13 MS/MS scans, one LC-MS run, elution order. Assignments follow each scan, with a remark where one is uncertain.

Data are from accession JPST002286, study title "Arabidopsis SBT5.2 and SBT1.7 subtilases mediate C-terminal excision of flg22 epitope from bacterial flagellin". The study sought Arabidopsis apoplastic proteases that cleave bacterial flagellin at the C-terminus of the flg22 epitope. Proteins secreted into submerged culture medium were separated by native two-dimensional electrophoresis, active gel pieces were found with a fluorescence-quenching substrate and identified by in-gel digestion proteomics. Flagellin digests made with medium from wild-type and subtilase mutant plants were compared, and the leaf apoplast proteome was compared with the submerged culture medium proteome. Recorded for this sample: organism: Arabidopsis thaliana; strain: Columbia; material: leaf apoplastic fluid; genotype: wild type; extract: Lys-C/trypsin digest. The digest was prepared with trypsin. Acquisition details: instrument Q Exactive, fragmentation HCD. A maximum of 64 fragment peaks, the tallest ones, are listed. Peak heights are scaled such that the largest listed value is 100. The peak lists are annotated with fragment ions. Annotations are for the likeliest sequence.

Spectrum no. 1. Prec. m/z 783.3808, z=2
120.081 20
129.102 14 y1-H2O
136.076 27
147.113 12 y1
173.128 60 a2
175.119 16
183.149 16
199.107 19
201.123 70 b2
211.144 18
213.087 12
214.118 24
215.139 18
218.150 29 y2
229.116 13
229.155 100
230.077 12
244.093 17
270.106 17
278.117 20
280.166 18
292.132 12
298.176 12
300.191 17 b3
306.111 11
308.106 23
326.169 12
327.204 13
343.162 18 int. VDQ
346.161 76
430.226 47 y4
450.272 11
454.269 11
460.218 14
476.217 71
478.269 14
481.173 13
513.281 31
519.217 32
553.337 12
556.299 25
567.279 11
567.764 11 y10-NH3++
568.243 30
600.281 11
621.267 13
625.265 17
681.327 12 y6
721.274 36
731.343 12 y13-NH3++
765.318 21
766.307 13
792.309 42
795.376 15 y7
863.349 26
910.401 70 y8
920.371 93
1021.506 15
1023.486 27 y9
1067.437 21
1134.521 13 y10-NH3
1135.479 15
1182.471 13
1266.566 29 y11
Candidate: SLVDQLN[Deamidated]NNHPDAK
Est. probability: 0.90
Runners-up: SLVDQLNN[Deamidated]NHPDAK (confidence 0.05)
The site of the modification is ambiguous.
Explained intensity: 29%
Neutral mass: 1564.747 Da

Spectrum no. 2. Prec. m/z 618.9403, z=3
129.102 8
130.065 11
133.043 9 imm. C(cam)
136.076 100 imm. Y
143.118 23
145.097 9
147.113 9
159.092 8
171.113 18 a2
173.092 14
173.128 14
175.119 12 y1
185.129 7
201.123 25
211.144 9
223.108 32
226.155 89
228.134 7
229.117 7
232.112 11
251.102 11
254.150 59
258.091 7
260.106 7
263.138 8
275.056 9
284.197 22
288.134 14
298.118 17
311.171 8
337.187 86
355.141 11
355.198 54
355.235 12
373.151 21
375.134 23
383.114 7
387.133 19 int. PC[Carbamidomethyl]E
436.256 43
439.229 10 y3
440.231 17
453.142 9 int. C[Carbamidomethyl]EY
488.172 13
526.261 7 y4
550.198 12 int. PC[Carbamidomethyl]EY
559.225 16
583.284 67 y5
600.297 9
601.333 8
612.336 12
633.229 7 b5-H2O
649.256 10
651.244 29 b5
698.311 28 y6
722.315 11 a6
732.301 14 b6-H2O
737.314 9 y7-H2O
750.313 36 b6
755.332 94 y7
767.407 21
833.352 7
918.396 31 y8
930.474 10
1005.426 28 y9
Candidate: TPC[Carbamidomethyl]EYVVSYGDGSYTR as its M+1 isotope
Est. probability: 0.99
Explained intensity: 40%
Neutral mass: 1853.799 Da (M+1 peak)

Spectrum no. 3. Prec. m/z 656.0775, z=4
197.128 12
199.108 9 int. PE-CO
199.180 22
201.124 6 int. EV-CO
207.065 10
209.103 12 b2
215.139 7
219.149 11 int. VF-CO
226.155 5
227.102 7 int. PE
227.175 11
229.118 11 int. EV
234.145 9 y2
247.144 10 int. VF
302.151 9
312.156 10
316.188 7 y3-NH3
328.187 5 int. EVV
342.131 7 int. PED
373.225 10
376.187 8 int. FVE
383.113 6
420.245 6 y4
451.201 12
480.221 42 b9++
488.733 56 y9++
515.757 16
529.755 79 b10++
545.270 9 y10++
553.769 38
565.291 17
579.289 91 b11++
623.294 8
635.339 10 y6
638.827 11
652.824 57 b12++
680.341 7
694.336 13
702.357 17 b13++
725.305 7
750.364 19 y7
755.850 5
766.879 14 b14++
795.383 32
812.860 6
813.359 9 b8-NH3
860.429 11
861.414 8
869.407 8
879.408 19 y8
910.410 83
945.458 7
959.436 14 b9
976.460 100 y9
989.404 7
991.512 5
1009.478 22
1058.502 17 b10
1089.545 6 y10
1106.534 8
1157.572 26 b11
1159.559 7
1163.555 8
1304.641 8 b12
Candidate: AHAQDHLGEVVFVELPEDNTSVSK
Est. probability: 0.99
Explained intensity: 61%
Neutral mass: 2620.281 Da

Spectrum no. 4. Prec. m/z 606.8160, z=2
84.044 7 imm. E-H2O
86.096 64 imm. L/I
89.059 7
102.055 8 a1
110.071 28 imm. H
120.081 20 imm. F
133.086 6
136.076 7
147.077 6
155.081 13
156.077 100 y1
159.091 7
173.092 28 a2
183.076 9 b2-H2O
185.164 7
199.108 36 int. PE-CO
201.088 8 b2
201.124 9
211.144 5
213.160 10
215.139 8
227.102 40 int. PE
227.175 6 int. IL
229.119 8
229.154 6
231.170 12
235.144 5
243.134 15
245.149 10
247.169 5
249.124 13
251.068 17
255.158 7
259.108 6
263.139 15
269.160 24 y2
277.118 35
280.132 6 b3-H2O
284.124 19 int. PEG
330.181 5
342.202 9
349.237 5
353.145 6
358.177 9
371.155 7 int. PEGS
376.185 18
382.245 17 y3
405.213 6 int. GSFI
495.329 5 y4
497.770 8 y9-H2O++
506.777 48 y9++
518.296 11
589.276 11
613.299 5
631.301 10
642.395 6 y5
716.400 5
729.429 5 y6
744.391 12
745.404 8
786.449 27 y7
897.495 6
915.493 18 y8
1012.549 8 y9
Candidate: EAPEGSFILLH
Est. probability: 0.99
Explained intensity: 61%
Neutral mass: 1211.617 Da

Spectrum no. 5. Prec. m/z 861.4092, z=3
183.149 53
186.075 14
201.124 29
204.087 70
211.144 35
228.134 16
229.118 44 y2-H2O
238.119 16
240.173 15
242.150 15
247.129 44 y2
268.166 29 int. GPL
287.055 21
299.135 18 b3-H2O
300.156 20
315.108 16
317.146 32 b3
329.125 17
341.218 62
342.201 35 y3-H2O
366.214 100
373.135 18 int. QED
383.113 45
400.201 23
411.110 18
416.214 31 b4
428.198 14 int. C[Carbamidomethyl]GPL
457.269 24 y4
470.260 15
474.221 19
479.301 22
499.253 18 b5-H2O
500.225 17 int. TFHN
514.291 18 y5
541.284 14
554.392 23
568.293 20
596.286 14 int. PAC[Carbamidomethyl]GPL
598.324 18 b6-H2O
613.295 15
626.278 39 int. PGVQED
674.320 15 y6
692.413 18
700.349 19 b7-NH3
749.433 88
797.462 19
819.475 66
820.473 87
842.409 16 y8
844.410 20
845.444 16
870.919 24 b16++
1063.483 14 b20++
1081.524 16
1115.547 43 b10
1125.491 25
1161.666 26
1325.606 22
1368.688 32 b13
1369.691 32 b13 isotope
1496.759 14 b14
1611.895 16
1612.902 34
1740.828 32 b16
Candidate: TSQVTVTFHNPGVQEDPAC[Carbamidomethyl]GPLLD
Est. probability: 0.90
Explained intensity: 36%
Neutral mass: 2581.206 Da

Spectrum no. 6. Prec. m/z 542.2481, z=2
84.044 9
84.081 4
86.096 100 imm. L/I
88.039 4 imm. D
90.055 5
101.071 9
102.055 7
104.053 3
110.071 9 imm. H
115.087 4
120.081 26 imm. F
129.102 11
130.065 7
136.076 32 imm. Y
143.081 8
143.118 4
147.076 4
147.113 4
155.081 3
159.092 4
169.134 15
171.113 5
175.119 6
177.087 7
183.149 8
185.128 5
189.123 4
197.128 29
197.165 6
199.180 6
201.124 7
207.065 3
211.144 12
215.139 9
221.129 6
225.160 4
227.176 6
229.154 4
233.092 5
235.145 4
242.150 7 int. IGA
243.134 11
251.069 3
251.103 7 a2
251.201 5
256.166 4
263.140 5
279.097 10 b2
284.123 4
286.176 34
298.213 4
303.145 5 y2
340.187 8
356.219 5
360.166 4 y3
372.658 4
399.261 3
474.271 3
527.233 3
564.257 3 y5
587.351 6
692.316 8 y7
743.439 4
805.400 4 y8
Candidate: YDIGAGFGHF
Est. probability: 0.65
Runners-up: anything else (confidence 0.35)
Neutral mass: 1082.482 Da

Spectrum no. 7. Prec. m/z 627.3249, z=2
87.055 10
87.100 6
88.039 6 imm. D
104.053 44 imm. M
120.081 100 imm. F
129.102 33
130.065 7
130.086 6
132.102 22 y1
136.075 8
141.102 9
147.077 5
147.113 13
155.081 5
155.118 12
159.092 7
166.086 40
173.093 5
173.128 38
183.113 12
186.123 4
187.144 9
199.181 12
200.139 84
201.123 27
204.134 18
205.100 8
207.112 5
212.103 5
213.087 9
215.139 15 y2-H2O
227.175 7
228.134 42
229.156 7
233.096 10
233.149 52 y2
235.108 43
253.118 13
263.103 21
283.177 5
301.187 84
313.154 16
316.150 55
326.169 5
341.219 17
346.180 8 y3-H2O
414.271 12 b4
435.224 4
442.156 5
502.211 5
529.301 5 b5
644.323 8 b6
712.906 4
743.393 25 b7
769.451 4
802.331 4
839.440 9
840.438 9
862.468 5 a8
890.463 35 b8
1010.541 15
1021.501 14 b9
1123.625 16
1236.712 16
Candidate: KLTADDVFMTL
Est. probability: 0.99
Explained intensity: 30%
Neutral mass: 1252.635 Da

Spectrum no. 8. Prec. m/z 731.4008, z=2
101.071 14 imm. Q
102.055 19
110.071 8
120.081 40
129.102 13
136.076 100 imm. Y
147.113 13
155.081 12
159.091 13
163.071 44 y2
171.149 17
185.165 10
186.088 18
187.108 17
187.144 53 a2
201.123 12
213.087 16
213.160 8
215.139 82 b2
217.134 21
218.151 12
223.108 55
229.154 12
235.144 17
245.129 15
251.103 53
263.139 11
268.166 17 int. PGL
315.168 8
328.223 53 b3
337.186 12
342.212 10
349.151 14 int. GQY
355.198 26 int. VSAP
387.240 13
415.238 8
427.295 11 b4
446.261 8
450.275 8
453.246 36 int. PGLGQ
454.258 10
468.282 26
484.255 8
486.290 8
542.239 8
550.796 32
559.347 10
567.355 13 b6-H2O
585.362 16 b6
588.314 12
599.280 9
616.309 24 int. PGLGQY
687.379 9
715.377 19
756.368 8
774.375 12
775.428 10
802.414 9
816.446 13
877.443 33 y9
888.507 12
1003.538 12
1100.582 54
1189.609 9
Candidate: TLLVSAPGLGQYVSG
Est. probability: 0.75
Runners-up: anything else (confidence 0.25)
Neutral mass: 1460.787 Da

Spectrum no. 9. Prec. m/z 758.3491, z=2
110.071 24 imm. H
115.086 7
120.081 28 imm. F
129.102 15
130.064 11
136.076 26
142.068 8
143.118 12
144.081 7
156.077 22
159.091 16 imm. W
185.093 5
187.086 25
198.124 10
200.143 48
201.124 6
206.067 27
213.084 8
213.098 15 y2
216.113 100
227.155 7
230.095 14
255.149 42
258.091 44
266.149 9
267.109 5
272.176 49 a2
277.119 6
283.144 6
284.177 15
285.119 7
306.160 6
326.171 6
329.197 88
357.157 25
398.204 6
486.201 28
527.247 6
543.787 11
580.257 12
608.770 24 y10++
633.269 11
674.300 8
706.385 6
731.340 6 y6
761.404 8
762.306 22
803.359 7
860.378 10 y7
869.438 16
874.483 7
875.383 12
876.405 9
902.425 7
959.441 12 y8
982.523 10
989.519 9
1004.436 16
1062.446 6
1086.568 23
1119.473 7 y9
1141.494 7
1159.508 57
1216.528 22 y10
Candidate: WIPC[Carbamidomethyl]VEFELEHG
Est. probability: 0.95
Explained intensity: 19%
Neutral mass: 1514.684 Da

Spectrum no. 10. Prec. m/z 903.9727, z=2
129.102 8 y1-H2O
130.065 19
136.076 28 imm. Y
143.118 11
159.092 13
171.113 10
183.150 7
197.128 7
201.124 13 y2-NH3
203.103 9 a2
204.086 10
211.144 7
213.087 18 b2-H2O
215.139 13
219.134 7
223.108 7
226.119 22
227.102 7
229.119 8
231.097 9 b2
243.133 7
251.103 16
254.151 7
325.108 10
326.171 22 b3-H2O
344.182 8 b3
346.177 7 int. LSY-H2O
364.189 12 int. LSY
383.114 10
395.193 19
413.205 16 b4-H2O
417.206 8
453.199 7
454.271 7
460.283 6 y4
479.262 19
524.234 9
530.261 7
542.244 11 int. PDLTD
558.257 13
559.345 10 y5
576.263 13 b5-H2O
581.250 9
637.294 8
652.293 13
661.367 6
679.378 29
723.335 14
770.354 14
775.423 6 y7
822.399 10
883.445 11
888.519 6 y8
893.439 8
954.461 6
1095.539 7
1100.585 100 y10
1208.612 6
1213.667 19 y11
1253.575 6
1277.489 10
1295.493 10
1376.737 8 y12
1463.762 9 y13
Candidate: ETLSYLPDLTDVELAK
Est. probability: 0.99
Explained intensity: 43%
Neutral mass: 1805.931 Da

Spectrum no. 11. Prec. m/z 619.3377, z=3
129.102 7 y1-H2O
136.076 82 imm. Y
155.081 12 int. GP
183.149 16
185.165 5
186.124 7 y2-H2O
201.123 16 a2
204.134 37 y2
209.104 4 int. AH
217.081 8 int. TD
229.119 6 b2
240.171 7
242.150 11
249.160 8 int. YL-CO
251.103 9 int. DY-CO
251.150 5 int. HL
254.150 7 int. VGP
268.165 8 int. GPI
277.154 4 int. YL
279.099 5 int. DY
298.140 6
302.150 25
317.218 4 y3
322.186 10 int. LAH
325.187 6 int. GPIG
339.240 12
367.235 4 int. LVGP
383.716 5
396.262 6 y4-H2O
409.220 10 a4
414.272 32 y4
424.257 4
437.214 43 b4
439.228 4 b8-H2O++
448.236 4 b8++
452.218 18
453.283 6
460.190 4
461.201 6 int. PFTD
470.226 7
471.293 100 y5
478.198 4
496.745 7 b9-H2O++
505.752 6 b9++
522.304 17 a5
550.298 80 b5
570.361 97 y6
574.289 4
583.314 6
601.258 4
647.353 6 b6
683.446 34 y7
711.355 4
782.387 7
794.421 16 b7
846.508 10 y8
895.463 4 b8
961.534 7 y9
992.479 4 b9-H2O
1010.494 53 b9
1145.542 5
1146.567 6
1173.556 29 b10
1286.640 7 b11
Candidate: DLAHLPFTDYLVGPIGK
Est. probability: 0.99
Explained intensity: 83%
Neutral mass: 1854.991 Da

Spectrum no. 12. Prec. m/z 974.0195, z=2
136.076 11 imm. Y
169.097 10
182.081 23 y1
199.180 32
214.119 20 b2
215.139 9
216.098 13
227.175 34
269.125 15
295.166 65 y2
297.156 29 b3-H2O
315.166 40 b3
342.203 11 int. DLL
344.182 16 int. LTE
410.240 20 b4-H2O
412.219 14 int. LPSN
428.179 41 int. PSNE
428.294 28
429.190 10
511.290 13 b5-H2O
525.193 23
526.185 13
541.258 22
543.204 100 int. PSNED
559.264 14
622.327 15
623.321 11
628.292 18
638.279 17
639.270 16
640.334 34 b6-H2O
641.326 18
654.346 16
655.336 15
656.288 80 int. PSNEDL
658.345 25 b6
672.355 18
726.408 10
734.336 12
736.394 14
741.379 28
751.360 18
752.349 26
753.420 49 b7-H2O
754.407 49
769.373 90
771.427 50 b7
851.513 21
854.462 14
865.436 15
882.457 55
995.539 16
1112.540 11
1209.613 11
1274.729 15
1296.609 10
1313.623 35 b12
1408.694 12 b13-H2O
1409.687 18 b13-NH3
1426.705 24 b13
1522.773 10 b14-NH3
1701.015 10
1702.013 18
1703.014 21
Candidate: VNTLTELPSNEDLLILY
Est. probability: 0.99
Explained intensity: 47%
Neutral mass: 1946.024 Da

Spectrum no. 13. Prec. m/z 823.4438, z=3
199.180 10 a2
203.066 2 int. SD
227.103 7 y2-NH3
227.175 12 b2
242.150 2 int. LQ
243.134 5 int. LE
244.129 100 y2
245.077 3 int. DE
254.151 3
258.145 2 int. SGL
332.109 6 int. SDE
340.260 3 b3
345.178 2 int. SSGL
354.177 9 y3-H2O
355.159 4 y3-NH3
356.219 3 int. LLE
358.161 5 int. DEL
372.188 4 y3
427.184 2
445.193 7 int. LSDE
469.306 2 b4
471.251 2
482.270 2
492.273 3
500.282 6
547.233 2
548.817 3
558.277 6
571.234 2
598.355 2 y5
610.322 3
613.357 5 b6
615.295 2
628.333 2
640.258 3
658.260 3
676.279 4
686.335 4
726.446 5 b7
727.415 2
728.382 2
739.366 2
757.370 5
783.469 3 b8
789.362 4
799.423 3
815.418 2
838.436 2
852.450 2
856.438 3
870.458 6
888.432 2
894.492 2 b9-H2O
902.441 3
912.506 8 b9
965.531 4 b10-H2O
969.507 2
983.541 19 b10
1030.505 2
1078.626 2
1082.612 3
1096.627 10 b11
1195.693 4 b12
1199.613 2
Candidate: ILLESGLGEALVSSGLSDELLQPQ
Est. probability: 0.99
Explained intensity: 72%
Neutral mass: 2467.310 Da